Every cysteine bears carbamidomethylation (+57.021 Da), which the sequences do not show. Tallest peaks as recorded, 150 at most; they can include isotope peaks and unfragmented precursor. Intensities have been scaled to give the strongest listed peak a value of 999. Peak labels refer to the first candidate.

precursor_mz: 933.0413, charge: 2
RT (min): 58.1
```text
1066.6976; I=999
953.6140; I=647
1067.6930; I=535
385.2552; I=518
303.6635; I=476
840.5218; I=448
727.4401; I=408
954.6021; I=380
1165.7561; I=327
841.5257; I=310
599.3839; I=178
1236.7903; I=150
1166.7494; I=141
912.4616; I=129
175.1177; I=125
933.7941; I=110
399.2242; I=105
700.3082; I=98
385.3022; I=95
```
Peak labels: [(175.1177, "y(1) +R"), (385.2552, "y(3) +PL"), (599.3839, "y(5) +TI"), (727.4401, "y(6) +Q"), (840.5218, "y(7) +L"), (953.6140, "y(8) +L"), (1066.6976, "y(9) +L"), (1165.7561, "y(10) +V"), (1236.7903, "y(11) +A"), (399.2242, "b(4)"), (700.3082, "b(7) +DDA"), (912.4616, "b(9) +VL"), (841.5257, "y(7) 13C"), (1067.6930, "y(9) 13C"), (1166.7494, "y(10) 13C")]
Top hit: LGLDDDAVLLLQTIPLR
Posterior probability: 99%
Modifications: none | Elemental formula: C84H145N21O26 | Calculated monoisotopic mass: 1864.0670 Da | Precursor error: +0.6 ppm | Share of listed intensity explained: 83% | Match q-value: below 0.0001 | Source protein: Cyanate hydratase (cynS, A0A0J5WLJ7) | Residues: 65-81

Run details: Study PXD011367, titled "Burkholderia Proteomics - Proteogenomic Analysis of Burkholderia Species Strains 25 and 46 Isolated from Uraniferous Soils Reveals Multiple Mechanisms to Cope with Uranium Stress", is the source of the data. Species: Burkholderia sp. H5.7(2011). Sample conditions: strain: SRS-46; genome: SAMN08567954; material: cells; treatment: uranyl nitrate; dose: 1000 µM uranium; time: 1 day; medium: 4 M medium with 0.04% yeast extract. Digestion enzyme: trypsin. Acquisition instrument: Q Exactive.